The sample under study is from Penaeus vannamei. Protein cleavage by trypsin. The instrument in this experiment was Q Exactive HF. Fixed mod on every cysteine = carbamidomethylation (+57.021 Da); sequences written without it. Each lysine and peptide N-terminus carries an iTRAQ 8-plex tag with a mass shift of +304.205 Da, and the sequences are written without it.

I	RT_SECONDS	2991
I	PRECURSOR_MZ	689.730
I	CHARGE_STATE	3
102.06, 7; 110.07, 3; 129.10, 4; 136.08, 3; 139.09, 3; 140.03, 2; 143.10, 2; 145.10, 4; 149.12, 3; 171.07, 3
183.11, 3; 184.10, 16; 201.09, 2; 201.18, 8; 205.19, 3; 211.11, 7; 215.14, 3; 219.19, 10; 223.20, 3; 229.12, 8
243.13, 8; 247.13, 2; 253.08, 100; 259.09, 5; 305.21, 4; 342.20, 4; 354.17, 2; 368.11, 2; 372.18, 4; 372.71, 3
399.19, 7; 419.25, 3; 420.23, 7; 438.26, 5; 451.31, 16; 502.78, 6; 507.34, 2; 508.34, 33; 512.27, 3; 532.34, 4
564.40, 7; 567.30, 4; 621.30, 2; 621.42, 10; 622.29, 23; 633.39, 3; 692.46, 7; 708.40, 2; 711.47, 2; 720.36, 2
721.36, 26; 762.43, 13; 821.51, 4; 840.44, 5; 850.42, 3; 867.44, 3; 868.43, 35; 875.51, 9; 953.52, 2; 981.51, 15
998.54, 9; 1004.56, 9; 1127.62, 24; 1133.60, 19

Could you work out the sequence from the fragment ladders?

The precursor ion at m/z 689.730 carries charge 3+, so its neutral mass is 2066.168 Da.

y-ion series, C-terminus onward, starting at 19.018 (water plus a proton):
y1 451.31: +432.29 = K(+304.21)
y2 508.34: +57.03 = G
y3 621.42: +113.08 = L/I
y4 692.46: +71.04 = A
y5 821.51: +129.05 = E
Last y ion to whole peptide (MH+): 1245.67 = a gap of unknown composition

b series, read from the N-terminus, beginning at a proton (1.007):
b1 419.25: +418.24 = N with the terminal +304.21
b2 532.34: +113.09 = L/I
b3 633.39: +101.05 = T
b4 762.43: +129.04 = E
b5 875.51: +113.08 = L/I
b6 1004.56: +129.05 = E
b7 1133.60: +129.04 = E

b 1133.60 plus y 821.51 differs from the neutral mass plus two protons by 113.07 = L/I

This spectrum was matched to NLTELEELEAIGK, which has a computed mass of 2066.172 Da. These steps cannot tell L from I.

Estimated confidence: firm, 99%
Peak labels:
ion	m/z
y1	451.31
y2	508.34
y3	621.42
y4	692.46
y5	821.51
b1	419.25
b2	532.34
b3	633.39
b4	762.43
b5	875.51
b6	1004.56
b7	1133.60
ELE-H2O internal	354.17
ELE internal	372.18
imm. E	102.06